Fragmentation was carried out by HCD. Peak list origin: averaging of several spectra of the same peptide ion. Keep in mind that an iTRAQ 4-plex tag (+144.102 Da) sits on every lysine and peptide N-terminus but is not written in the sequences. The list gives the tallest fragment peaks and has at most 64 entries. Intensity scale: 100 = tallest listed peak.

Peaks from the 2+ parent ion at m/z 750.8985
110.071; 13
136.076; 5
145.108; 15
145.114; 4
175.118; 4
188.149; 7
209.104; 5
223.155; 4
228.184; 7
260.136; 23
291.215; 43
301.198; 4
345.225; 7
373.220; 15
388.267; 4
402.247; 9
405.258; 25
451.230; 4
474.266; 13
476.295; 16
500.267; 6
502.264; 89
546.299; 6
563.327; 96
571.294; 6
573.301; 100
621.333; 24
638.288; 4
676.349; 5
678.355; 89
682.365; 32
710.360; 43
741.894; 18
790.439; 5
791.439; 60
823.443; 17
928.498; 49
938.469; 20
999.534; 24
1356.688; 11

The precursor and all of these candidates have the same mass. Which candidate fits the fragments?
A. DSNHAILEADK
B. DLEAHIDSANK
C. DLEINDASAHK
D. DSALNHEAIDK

Answer B: DLEAHIDSANK. Looking at matched b and y ions, we get 3 for A, 17 for B, 7 for C and 3 for D.

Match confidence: very high
Fragment assignments:
ion	m/z
b4	573.30
y4	563.33
y5	678.36
b3	502.26
y6	791.44
y7	928.50
y1	291.22
b5	710.36
a5	682.37
y2	405.26
y10^2+	621.33
y8	999.53
b1	260.14
b7	938.47
precursor-H2O^2+	741.89
b6	823.44
y3	476.30
b2	373.22
tag ion	145.11
a3	474.27
H immonium	110.07
a2	345.23
y8^2+	500.27
y4-NH3	546.30
internal AH	209.10
internal LEAH	451.23